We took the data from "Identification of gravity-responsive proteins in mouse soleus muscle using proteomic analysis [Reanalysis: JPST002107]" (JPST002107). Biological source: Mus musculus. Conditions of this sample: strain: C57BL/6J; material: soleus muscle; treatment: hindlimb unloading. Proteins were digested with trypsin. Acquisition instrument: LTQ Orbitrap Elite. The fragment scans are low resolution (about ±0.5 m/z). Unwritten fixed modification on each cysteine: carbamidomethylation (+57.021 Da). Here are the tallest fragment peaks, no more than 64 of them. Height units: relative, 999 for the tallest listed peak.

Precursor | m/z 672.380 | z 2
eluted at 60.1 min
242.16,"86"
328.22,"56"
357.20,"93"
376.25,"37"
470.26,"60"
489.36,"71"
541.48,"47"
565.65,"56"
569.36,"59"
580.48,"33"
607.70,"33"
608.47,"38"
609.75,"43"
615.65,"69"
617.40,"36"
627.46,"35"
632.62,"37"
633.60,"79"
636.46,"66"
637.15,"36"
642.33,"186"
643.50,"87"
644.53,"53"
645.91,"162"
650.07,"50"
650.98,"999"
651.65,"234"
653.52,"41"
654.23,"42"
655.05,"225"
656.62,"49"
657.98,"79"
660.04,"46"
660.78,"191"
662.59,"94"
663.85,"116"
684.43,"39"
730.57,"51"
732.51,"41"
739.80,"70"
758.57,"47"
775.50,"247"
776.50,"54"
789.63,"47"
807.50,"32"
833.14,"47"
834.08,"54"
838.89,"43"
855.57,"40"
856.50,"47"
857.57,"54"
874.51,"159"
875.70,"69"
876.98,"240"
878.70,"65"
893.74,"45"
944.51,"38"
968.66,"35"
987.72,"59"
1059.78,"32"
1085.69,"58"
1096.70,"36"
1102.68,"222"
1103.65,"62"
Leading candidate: LQDLVDK[Carbamyl]LQTK
P(correct): 90%
Next best: none found
Elemental formula: C58H102N16O20
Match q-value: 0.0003
Taxon: Mus musculus
Precursor neutral mass: 1342.745 Da
Order not shown by the fragments: L1-Q2, T10-K11
Annotation: y3+ 376.25; y4+ 489.36; y6+ 775.50; y7+ 874.51; y8+ 987.72; y9+ 1102.68; b2+ 242.16; b3+ 357.20; b4+ 470.26; b5+ 569.36; b6+ 684.43; b7+ 855.57; b8+ 968.66; b9+ 1096.70; y7-H2O+ 856.50; y7-NH3+ 857.57; y9-NH3+ 1085.69; y6+ isotope 776.50; y7+ isotope 875.70; y9+ isotope 1103.65